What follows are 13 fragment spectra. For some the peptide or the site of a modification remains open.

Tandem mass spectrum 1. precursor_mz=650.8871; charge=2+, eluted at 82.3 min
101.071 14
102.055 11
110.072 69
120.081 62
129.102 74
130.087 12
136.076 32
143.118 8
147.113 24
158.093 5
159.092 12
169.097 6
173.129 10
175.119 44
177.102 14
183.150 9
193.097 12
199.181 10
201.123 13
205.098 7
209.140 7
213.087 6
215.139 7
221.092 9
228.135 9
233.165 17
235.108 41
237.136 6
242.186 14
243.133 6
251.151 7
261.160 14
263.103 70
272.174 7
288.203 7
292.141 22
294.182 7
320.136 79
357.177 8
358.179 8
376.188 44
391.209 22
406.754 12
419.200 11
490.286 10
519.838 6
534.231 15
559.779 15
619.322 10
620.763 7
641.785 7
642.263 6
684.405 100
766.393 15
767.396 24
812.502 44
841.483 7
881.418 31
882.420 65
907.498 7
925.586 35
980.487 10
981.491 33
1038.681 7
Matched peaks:
| m/z | ion |
|---|---|
| 175.119 | y1 |
| 288.203 | y2 |
| 684.405 | y5 |
| 812.502 | y6 |
| 406.754 | y6++ |
| 925.586 | y7 |
| 519.838 | y8++ |
| 263.103 | b2 |
| 376.188 | b3 |
| 158.093 | y1-NH3 |
| 358.179 | b3-H2O |
| 235.108 | a2 |
| 120.081 | imm(F) |
Best match: DFLLKPE[Carbamidomethyl]LLR
Posterior probability: 70%
Lower-ranked matches: none found

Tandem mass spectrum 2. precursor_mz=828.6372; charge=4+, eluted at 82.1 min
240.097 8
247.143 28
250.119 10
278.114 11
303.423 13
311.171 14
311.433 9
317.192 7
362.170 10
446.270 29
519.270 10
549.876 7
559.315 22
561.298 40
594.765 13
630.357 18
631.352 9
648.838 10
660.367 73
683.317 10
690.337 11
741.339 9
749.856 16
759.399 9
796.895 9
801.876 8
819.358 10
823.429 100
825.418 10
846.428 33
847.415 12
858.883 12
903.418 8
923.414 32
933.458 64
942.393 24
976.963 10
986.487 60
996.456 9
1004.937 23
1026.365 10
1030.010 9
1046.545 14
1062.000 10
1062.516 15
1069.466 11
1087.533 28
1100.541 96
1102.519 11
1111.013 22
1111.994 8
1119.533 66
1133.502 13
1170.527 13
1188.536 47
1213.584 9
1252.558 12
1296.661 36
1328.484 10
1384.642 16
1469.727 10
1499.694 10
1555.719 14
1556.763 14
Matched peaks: nothing assigned
Best match: unknown

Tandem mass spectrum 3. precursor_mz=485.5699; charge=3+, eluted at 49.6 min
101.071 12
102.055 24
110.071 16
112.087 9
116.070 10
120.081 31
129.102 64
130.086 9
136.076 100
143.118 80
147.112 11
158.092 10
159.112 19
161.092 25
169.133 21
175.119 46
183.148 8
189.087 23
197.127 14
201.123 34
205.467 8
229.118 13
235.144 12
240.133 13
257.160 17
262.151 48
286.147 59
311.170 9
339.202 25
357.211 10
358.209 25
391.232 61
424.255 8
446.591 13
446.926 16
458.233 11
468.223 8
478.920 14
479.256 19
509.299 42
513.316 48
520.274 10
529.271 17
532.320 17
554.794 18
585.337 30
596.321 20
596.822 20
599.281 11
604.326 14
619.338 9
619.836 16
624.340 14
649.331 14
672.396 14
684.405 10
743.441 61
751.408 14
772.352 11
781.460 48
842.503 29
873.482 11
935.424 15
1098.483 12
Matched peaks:
| m/z | ion |
|---|---|
| 147.112 | y1 |
| 458.233 | y4 |
| 529.271 | y5 |
| 772.352 | y7 |
| 935.424 | y8 |
| 1098.483 | y9 |
| 599.281 | y10++ |
| 357.211 | b3 |
| 520.274 | b4 |
| 129.102 | y1-H2O |
| 130.086 | y1-NH3 |
| 240.133 | b2-H2O |
| 339.202 | b3-H2O |
| 143.118 | a1 |
| 102.055 | imm(E) |
| 110.071 | imm(H) |
| 136.076 | imm(Y) |
Best match: [Carbamidomethyl]-ISVYYNEASSHK
Posterior probability: 70%
Lower-ranked matches: none found

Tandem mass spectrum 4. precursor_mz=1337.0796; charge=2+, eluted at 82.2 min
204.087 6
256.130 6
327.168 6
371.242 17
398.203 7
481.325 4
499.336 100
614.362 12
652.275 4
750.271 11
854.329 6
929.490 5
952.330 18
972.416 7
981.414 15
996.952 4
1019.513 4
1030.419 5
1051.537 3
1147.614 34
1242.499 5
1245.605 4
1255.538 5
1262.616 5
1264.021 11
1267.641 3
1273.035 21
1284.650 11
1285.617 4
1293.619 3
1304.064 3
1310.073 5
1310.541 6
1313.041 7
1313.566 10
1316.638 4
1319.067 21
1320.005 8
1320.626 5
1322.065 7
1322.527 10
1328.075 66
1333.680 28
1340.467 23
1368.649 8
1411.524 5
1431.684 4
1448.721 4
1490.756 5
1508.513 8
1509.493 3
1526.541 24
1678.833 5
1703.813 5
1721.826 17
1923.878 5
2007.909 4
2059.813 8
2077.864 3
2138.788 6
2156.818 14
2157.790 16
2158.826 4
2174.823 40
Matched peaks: nothing assigned
Best match: not identified

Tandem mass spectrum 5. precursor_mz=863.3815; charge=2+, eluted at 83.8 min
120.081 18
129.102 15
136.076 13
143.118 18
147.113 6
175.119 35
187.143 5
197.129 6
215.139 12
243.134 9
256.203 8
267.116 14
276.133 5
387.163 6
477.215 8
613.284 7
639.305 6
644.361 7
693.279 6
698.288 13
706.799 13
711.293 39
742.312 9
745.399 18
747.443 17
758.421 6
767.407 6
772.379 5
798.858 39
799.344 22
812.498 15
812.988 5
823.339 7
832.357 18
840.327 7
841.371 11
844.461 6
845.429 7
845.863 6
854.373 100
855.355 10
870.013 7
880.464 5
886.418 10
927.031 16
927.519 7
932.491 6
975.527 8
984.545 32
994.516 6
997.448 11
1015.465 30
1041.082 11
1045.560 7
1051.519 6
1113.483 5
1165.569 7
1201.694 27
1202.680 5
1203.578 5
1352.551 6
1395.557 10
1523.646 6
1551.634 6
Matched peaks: nothing assigned
Best match: none found

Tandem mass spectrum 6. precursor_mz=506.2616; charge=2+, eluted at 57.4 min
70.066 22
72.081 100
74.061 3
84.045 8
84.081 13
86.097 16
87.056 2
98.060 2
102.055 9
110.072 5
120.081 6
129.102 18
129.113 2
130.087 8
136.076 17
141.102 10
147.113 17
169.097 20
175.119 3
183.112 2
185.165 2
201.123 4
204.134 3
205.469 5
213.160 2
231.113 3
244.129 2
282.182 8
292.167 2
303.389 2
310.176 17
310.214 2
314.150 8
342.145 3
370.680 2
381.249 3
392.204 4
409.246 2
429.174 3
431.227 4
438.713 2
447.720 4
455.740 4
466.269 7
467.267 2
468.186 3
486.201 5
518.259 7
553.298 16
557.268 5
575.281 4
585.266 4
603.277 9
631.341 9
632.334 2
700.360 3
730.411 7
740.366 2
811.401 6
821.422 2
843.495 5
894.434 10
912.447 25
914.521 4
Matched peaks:
| m/z | ion |
|---|---|
| 147.113 | y1 |
| 310.176 | y2 |
| 409.246 | y3 |
| 466.269 | y4 |
| 553.298 | y5 |
| 700.360 | y6 |
| 392.204 | y7++ |
| 912.447 | y8 |
| 603.277 | b6 |
| 129.102 | y1-H2O |
| 130.087 | y1-NH3 |
| 292.167 | y2-H2O |
| 894.434 | y8-H2O |
| 447.720 | y8-H2O++ |
| 585.266 | b6-H2O |
| 201.123 | a2 |
| 575.281 | a6 |
| 231.113 | int. T[Dehydrated]F |
| 244.129 | int. SGV |
| 72.081 | imm(V) |
| 84.045 | imm(E-H2O) |
| 84.081 | imm(K-NH3) |
| 102.055 | imm(E) |
| 120.081 | imm(F) |
| 136.076 | imm(Y) |
Best match: VET[Dehydrated]FSGVYK
Posterior probability: 65%
Lower-ranked matches: VTE[Dehydrated]FSGVYK 10%; VE[Dehydrated]TFSGVYK 10%

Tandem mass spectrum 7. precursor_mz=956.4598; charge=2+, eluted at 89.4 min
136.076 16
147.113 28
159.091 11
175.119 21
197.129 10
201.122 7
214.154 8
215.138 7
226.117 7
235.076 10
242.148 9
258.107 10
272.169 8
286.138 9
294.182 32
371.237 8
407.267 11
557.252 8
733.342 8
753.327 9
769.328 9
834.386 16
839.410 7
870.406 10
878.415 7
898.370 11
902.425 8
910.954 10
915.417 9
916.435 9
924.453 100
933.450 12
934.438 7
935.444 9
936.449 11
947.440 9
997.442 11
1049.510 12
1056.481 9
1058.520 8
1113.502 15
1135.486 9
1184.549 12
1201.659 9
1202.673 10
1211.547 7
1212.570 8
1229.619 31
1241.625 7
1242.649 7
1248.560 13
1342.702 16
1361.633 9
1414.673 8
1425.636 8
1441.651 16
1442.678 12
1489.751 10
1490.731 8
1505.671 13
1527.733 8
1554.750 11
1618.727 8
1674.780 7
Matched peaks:
| m/z | ion |
|---|---|
| 147.113 | y1 |
| 294.182 | y2 |
| 407.267 | y3 |
| 1229.619 | y11 |
| 1342.702 | y12 |
| 235.076 | b2 |
| 1113.502 | b11 |
| 1505.671 | b14 |
| 1618.727 | b15 |
| 258.107 | b3-CH4SO |
| 1554.750 | b15-CH4SO |
Best match: M[Oxidation]SSTFIGNSTAIQELFK with a sodium ion in place of a proton (+21.982 Da) (unlocalised)
Posterior probability: 90%
Lower-ranked matches: none found

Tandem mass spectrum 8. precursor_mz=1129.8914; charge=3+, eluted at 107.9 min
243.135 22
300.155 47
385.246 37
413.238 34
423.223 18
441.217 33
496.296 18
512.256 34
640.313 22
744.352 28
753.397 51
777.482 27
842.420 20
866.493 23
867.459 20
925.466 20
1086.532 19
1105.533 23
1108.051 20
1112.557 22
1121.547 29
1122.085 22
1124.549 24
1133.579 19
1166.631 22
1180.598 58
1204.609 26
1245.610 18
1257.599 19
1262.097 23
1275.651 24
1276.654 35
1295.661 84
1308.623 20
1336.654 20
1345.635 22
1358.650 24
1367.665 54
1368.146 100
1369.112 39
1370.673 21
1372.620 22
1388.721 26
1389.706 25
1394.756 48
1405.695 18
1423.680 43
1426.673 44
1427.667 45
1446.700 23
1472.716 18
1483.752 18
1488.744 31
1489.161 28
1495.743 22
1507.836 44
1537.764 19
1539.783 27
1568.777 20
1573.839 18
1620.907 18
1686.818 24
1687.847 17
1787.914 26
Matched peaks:
| m/z | ion |
|---|---|
| 867.459 | y7 |
| 1180.598 | y10 |
| 1426.673 | y12 |
| 1686.818 | y14 |
| 1367.665 | y23++ |
| 243.135 | b2 |
| 300.155 | b3 |
| 413.238 | b4 |
| 1245.610 | b11 |
| 1358.650 | y23-H2O++ |
| 385.246 | a4 |
| 1427.667 | y12 13C |
Best match: LEGLIQPDDLINQLTFIMDANQTYLVSER + a potassium ion in place of a proton (+37.956 Da) (site open)
Posterior probability: 40%
Lower-ranked matches: none found

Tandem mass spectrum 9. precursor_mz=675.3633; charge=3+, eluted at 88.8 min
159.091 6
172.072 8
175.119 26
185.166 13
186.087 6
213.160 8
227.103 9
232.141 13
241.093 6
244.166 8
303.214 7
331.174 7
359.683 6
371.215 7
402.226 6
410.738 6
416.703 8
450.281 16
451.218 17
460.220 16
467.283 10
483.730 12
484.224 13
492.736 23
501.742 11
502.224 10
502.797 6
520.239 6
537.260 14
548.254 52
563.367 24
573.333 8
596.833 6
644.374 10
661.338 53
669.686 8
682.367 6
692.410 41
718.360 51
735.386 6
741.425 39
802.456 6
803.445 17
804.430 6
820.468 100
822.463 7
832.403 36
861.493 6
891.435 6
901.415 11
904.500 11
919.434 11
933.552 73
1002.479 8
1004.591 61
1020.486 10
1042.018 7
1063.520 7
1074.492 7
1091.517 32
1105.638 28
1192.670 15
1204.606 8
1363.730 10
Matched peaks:
| m/z | ion |
|---|---|
| 175.119 | y1 |
| 303.214 | y2 |
| 450.281 | y3 |
| 563.367 | y4 |
| 692.410 | y5 |
| 820.468 | y6 |
| 410.738 | y6++ |
| 933.552 | y7 |
| 467.283 | y7++ |
| 1004.591 | y8 |
| 502.797 | y8++ |
| 1105.638 | y9 |
| 1192.670 | y10 |
| 596.833 | y10++ |
| 1363.730 | y12 |
| 682.367 | y12++ |
| 548.254 | b5 |
| 661.338 | b6 |
| 718.360 | b7 |
| 832.403 | b8 |
| 919.434 | b9 |
| 1020.486 | b10 |
| 1091.517 | b11 |
| 1204.606 | b12 |
| 802.456 | y6-H2O |
| 803.445 | y6-NH3 |
| 402.226 | y6-NH3++ |
| 1002.479 | b10-H2O |
| 1074.492 | b11-NH3 |
| 891.435 | a9 |
| 1063.520 | a11 |
| 669.686 | precursor-NH3+++ |
| 172.072 | int. GN |
Best match: M[Oxidation]AVT[Dehydrated]FIGNSTAIQELFKR
Posterior probability: 80%
Lower-ranked matches: none found

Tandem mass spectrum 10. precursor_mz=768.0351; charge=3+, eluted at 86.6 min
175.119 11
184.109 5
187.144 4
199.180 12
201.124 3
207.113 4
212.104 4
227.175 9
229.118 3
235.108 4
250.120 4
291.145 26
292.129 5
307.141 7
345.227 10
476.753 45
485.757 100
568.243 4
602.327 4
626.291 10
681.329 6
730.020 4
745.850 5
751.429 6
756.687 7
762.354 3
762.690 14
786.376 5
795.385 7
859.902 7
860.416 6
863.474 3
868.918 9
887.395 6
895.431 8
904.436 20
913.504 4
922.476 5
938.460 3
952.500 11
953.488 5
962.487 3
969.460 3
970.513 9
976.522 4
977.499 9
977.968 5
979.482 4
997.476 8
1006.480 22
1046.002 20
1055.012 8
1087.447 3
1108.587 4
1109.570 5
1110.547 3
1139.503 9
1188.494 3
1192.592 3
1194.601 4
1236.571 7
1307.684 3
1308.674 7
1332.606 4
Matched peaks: nothing assigned
Best match: unknown

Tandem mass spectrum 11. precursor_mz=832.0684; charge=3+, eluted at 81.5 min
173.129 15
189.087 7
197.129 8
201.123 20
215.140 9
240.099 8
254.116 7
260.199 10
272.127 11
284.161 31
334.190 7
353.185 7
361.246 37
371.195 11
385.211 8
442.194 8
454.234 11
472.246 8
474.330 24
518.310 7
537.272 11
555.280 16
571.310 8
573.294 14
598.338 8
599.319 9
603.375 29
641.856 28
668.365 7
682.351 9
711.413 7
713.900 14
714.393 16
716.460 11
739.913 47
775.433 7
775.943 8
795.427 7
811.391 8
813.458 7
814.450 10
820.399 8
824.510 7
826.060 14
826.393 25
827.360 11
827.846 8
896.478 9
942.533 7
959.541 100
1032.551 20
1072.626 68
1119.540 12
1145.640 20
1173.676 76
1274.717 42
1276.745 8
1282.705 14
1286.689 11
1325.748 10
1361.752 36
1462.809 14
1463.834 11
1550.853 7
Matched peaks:
| m/z | ion |
|---|---|
| 598.338 | y6 |
| 824.510 | y8 |
| 1286.689 | y12 |
| 1119.540 | y20++ |
| 240.099 | b2-NH3 |
| 826.393 | precursor-NH3+++ |
Best match: QQAIELTQEEPYSDIIATPGPR with a potassium ion in place of a proton (+37.956 Da); the site is not settled
Posterior probability: 40%
Lower-ranked matches: none found

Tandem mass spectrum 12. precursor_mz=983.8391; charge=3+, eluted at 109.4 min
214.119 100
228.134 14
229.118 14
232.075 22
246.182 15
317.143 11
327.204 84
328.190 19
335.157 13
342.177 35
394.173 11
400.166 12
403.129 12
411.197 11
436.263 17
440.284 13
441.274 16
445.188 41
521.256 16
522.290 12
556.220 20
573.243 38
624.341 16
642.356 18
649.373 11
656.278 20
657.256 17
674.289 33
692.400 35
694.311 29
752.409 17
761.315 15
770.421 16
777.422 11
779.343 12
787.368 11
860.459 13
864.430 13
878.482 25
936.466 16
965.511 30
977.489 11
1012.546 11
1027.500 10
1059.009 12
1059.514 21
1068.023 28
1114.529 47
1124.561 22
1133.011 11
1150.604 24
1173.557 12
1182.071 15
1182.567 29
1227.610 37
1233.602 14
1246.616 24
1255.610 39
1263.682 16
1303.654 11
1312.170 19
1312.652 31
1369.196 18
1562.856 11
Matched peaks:
| m/z | ion |
|---|---|
| 246.182 | y2 |
| 522.290 | y4 |
| 692.400 | y6 |
| 936.466 | y8 |
| 1150.604 | y10 |
| 1263.682 | y11 |
| 1562.856 | y14 |
| 1068.023 | y20++ |
| 1124.561 | y21++ |
| 1182.071 | y22++ |
| 1255.610 | y23++ |
| 1312.170 | y24++ |
| 214.119 | b2 |
| 327.204 | b3 |
| 440.284 | b4 |
| 1059.009 | y20-H2O++ |
| 1059.514 | y20-NH3++ |
| 1173.557 | y22-NH3++ |
| 1246.616 | y23-H2O++ |
| 1303.654 | y24-NH3++ |
| 228.134 | int. LGG |
| 1182.567 | y22++ 13C |
Best match: NVLIFDLGGGTFDVSILTIEDGIFEVK, carrying a potassium ion in place of a proton (+37.956 Da) at an undetermined site
Posterior probability: 90%
Lower-ranked matches: none found

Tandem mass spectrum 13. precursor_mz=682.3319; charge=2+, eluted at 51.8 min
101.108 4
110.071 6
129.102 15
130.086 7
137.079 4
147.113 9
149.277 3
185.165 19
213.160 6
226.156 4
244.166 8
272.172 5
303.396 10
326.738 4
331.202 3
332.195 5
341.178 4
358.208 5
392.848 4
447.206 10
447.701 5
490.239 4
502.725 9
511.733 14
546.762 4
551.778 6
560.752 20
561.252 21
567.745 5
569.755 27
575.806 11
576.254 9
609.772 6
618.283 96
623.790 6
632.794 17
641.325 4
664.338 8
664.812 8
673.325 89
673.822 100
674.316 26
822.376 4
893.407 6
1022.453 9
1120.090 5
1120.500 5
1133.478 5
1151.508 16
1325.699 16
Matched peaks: nothing assigned
Best match: none found

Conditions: Species sampled: Homo sapiens. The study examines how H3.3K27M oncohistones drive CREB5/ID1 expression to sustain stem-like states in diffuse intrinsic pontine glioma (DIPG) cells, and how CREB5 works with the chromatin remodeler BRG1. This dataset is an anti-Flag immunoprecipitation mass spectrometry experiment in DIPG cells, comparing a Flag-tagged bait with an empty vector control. Cleavage enzyme: trypsin. The instrument in this experiment was Q Exactive HF; ions were fragmented by HCD.